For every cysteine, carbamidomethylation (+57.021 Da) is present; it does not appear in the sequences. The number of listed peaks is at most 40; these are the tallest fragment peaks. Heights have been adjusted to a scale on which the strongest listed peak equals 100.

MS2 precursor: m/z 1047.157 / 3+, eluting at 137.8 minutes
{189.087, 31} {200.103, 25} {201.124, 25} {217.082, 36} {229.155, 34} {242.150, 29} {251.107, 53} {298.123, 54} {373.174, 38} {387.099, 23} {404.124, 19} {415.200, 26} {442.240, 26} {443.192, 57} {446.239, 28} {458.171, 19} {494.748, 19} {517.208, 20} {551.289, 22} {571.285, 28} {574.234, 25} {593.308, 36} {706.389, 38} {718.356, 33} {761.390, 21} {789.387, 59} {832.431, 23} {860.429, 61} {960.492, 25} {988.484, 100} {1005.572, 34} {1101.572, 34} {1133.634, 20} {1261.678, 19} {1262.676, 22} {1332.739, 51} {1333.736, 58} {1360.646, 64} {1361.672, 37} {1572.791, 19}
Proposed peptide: GRVEEFAAQLGSDIVLQCDVAEDASIDTM, 0.90
Modifications: only the fixed ones | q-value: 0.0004 | Cleavage: one end was not made by the enzyme | Order taken from the database: G1-E4, G11-D13, I14-V15, L16-D27, T28-M29
Annotated peaks: y2 = 251.107 | internal LGSD = 373.174 | internal QCD = 404.124 | b4 = 442.240 | b9²⁺ = 494.748 | internal LQCD = 517.208 | b10²⁺ = 551.289 | b5 = 571.285 | b6 = 718.356 | b7 = 789.387 | a8 = 832.431 | b8 = 860.429 | a9 = 960.492 | b9 = 988.484 | b10 = 1101.572 | b13 = 1360.646 | b15 = 1572.791

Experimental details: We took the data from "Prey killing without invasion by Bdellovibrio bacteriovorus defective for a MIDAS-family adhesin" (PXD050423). Recorded for this sample: organism: Escherichia coli prey with Bdellovibrio bacteriovorus predator; strain: B. bacteriovorus HD100 Δbd0875 on E. coli S17-1; material: empty bdelloplasts enriched by Percoll gradient; genotype: predator deletion of bd0875 (MIDAS adhesin). Protease for the digest: trypsin. The measurements used Q Exactive as the mass spectrometer and HCD for fragmentation.